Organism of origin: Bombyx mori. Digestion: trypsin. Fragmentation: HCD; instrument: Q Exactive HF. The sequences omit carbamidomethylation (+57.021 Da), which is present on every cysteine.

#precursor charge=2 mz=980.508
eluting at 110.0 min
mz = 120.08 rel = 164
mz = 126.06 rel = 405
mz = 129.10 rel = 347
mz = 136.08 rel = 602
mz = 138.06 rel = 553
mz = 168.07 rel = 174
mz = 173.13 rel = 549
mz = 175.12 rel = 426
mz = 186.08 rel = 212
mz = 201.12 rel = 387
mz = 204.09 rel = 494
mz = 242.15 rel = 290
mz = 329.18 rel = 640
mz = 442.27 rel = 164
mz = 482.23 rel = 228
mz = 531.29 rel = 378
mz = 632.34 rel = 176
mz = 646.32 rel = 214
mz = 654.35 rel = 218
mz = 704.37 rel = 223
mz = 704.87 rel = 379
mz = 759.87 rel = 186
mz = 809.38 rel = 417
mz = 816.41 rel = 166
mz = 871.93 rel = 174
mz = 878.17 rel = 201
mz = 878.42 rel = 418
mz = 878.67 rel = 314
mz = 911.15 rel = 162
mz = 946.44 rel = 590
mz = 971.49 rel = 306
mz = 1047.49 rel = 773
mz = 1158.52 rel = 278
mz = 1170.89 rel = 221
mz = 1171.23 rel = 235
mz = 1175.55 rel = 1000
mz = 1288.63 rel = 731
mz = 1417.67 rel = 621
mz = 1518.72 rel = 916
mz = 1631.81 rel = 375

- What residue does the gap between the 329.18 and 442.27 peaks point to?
  The spacing comes out at 113.09. That corresponds to leucine or isoleucine (L/I), residue mass 113.08.

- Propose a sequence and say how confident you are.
  SLQLTEIQTHYDEVQR
Reliability: 0.99

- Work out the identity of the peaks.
  175.12: y1; 531.29: y4; 646.32: y5; 809.38: y6; 946.44: y7; 1047.49: y8; 1175.55: y9; 1288.63: y10; 1417.67: y11; 1518.72: y12; 759.87: y12++; 1631.81: y13; 816.41: y13++; 201.12: b2; 329.18: b3; 442.27: b4; 1158.52: y9-NH3; 871.93: y14-NH3++; 654.35: b6-H2O; 173.13: a2; 971.49: precursor-H2O++; 242.15: int(LQ); 136.08: immonium Y